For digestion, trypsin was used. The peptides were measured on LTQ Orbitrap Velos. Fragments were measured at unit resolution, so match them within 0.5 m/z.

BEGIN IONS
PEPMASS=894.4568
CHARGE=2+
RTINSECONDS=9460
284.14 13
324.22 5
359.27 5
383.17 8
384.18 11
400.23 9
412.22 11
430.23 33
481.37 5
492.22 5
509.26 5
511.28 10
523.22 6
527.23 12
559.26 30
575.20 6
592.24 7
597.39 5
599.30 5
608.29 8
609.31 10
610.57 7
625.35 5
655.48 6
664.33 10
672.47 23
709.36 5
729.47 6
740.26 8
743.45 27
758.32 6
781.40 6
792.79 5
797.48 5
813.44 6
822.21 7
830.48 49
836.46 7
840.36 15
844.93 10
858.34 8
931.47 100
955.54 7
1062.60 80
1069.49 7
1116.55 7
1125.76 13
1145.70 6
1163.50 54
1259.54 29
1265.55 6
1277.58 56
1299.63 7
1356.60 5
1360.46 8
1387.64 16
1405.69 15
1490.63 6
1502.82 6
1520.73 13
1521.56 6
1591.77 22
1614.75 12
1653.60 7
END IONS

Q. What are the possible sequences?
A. VPADQNTMTSAIEALAR [near certain]

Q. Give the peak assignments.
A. 359.27 [y3] | 430.23 [y4] | 559.26 [y5] | 672.47 [y6] | 743.45 [y7] | 830.48 [y8] | 931.47 [y9] | 1062.60 [y10] | 1163.50 [y11] | 1277.58 [y12] | 1405.69 [y13] | 1520.73 [y14] | 1591.77 [y15] | 844.93 [y16(2+)] | 383.17 [b4] | 511.28 [b5] | 625.35 [b6] | 1116.55 [b11] | 412.22 [y4-H2O] | 655.48 [y6-NH3] | 813.44 [y8-NH3] | 1145.70 [y11-H2O] | 1259.54 [y12-H2O] | 1387.64 [y13-H2O] | 1502.82 [y14-H2O] | 608.29 [b6-NH3] | 709.36 [b7-NH3] | 840.36 [b8-NH3] | 597.39 [a6] | 1521.56 [y14 iso1]

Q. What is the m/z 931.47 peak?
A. The peak at m/z 931.47 is y9: the last 9 residues (TSAIEALAR), charge 1+.